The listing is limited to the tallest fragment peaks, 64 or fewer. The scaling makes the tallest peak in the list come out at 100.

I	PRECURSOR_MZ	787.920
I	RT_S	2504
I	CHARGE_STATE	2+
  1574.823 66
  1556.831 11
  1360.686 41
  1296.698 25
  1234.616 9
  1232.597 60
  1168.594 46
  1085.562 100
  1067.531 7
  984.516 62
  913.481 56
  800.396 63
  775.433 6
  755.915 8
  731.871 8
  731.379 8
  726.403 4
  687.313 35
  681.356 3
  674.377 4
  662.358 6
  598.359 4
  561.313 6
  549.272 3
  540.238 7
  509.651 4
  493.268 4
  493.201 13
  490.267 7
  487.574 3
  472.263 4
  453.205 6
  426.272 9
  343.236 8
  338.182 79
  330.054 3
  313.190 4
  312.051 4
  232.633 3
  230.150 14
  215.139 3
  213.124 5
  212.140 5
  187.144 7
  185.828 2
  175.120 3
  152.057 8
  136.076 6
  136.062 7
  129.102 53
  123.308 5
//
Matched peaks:
175.12	y1 +R
338.18	y2 +Y
453.21	y3 +D
540.24	y4 +S
687.31	y5 +F
800.40	y6 +I
913.48	y7 +I
984.52	y8 +A
1085.56	y9 +T
1232.60	y10 +M[Oxidation]
1360.69	y11 +K
731.38	y12^2+ +T
215.14	b2 +IT
343.24	b3 +K
490.27	b4 +M[Oxidation]
662.36	b6 +TA
775.43	b7 +I
1168.59	y10-64
1296.70	y11-64
426.27	b4-64
472.26	b4-18
598.36	b6-64
187.14	a2
755.92	prec-64^2+
1574.82	prec
212.14	int(TK-18)
230.15	int(TK)
136.08	immonium Y
Ranked matches:
1. ITKM[Oxidation]TAIIFSDYR: firm
Modified residues: oxidation on M4
Molecular formula: C71H115N17O21S
Calculated mass: 1573.8174 Da
Protein: Golgi apparatus protein 1 (GLG1, Q92896)
Observed mass: 1573.825 Da
Residues the ladder does not order: none

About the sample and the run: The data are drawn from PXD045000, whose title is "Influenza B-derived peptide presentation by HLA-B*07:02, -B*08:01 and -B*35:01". Biological source: Homo sapiens. Digestion enzyme: none used. Measured on Q Exactive.